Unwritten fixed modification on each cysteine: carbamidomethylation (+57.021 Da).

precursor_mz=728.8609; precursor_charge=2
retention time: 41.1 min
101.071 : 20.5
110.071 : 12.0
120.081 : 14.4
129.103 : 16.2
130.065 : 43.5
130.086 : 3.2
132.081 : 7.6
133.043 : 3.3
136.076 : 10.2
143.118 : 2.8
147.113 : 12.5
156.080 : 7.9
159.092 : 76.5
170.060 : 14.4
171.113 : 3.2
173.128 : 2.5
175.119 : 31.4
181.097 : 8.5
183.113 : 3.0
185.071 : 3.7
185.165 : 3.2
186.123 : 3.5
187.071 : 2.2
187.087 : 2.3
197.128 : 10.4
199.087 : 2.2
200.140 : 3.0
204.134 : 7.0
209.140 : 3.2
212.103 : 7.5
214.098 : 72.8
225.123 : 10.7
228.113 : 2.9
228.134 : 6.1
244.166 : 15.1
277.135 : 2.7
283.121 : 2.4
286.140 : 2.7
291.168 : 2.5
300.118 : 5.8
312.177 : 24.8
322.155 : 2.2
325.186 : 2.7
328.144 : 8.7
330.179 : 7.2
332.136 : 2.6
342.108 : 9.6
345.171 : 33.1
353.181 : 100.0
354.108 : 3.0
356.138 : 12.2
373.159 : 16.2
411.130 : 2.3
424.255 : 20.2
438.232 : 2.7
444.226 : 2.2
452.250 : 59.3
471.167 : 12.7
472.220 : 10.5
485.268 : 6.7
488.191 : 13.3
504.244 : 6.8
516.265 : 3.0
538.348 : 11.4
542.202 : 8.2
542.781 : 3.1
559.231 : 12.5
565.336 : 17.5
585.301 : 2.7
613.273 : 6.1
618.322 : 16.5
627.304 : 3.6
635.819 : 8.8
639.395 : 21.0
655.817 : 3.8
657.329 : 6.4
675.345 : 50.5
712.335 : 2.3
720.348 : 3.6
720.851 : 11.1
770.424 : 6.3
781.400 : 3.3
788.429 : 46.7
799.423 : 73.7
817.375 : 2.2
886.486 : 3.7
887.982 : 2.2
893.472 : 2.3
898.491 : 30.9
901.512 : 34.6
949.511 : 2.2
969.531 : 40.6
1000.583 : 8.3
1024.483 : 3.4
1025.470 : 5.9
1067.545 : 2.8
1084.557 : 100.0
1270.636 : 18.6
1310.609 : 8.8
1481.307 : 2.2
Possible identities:
* WWDAVCTLIHR (confidence 99%)
Chemical formula: C67H97N19O16S; Calculated monoisotopic mass: 1455.7081 Da; Matched intensity: 38%; Cleavages seen: 9 of 10; Observed mass: 1455.707 Da
Assignments: 175.119 [y1]; 312.177 [y2]; 538.348 [y4]; 639.395 [y5]; 799.423 [y6]; 898.491 [y7]; 969.531 [y8]; 485.268 [y8^2]; 1084.557 [y9]; 542.781 [y9^2]; 1270.636 [y10]; 635.819 [y10^2]; 488.191 [b3]; 559.231 [b4]; 627.304 [y10-17^2]; 345.171 [a2]; 720.348 [parent-17^2]; 286.140 [DAV internal]; 472.220 [WDAV internal]; 110.071 [imm H]; 133.043 [imm C(cam)]; 159.092 [imm W]

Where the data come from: The sample was obtained from Homo sapiens. Conditions of this sample: run type: fraction series; strain: Hep3B; material: cells; health: hepatocellular carcinoma; method: Q Exactive, data-dependent LC-MS/MS; fraction: fraction 20. Which fragmentation method? HCD.